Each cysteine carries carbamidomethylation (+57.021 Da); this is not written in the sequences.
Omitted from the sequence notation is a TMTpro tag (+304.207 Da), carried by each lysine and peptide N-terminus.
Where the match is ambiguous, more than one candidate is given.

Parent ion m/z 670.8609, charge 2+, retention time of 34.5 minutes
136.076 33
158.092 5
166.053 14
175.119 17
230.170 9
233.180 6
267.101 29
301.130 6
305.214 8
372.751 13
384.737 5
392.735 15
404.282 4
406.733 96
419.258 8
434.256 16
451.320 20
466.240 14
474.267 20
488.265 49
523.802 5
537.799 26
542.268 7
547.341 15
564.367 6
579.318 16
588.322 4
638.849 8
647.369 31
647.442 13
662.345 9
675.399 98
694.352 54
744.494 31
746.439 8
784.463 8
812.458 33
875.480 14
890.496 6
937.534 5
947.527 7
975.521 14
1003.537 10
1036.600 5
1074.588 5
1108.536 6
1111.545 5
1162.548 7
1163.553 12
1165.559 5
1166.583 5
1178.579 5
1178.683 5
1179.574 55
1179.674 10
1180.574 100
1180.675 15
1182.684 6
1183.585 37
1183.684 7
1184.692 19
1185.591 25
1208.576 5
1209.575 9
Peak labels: 175.119 y1 +R | 466.240 y3 +QY | 694.352 y5 +VE | 419.258 b1 +N | 647.369 b3 +LD | 746.439 b4 +V | 875.480 b5 +E | 1003.537 b6 +Q | 158.092 y1-NH3 | 662.345 prec-NH3^2 | 136.076 Imm-Y | 305.214 tag ion
Assignment: NLDVEQYR
Certainty: confident
Modified residues: only the fixed ones
Formula: C52[13C]7H94N14[15N]2O19
Precursor mass error: +1.2 ppm
Matched intensity: 18%
Bonds covered: 6 of 7
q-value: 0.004
Protein match: Glycerol-3-phosphate dehydrogenase, mitochondrial (Gpd2, Q64521)
Protein positions: 128-135
Taxon: Mus musculus
Measured neutral mass: 1339.707 Da

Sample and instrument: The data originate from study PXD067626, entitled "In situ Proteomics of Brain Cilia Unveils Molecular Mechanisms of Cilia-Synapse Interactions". Taxon: Mus musculus. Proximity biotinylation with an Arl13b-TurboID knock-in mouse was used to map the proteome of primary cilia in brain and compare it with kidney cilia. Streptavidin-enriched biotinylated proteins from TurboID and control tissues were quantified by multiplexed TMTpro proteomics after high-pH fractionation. Sample conditions: extract: streptavidin-enriched biotinylated proteins; fraction: fraction 4. Digestion: trypsin. Fragment ions were generated by HCD.